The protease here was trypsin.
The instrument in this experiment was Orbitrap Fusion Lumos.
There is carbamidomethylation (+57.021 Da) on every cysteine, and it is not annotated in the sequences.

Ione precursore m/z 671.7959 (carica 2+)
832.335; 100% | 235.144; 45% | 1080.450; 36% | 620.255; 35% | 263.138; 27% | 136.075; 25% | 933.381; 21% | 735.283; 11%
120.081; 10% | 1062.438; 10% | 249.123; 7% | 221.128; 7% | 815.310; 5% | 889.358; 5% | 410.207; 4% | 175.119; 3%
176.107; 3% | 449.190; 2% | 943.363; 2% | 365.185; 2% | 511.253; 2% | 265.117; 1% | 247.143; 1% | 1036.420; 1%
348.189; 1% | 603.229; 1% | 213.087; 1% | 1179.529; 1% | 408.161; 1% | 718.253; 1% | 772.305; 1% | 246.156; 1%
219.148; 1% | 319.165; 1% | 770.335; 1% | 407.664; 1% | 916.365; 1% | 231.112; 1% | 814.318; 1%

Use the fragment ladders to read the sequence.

The uncharged mass of the precursor at m/z 671.7959 (2+) is 1341.577 Da.

y series, reading in from the C-terminus, initial value water plus a proton (19.018):
y1 175.119: +156.101 = R
y3 449.190: +274.071 = a gap consistent with C(+57.02) + N
y5 620.255: +171.065 = a gap consistent with G + N
y6 735.283: +115.028 = D
y7 832.335: +97.052 = P
y8 933.381: +101.046 = T
y9 1080.450: +147.069 = F
y10 1179.529: +99.079 = V
From: last y ion; to: whole peptide (MH+); difference: 163.06 = Y

b ions: N-terminus first, starting mass one proton (1.007):
b2 263.138: +262.131 = a gap consistent with V + Y
b3 410.207: +147.069 = F
b4 511.253: +101.046 = T

Sequence with mass gaps: YVFTPD<gap 171.065><gap 274.071>R.

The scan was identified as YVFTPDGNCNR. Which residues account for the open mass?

Gap 171.065 -> GN (171.064)
Gap 274.071 -> C(cam)N (274.074)
The peptide's calculated mass is 1341.577 Da.

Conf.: very strong, 99%
Fragment assignments:
- 175.12: y1 +R
- 449.19: y3 +CN
- 620.26: y5 +GN
- 735.28: y6 +D
- 832.34: y7 +P
- 933.38: y8 +T
- 1080.45: y9 +F
- 1179.53: y10 +V
- 263.14: b2 +YV
- 410.21: b3 +F
- 511.25: b4 +T
- 603.23: y5-NH3
- 718.25: y6-NH3
- 814.32: y7-H2O
- 815.31: y7-NH3
- 407.66: y7-H2O^2+
- 408.16: y7-NH3^2+
- 1062.44: y9-H2O
- 1036.42: b9-H2O
- 235.14: a2
- 213.09: internal-PD
- 219.15: internal-VF-CO
- 221.13: internal-FT-CO
- 231.11: internal-FT-H2O
- 247.14: internal-VF
- 249.12: internal-FT
- 348.19: internal-VFT
- 120.08: Imm-F
- 136.08: Imm-Y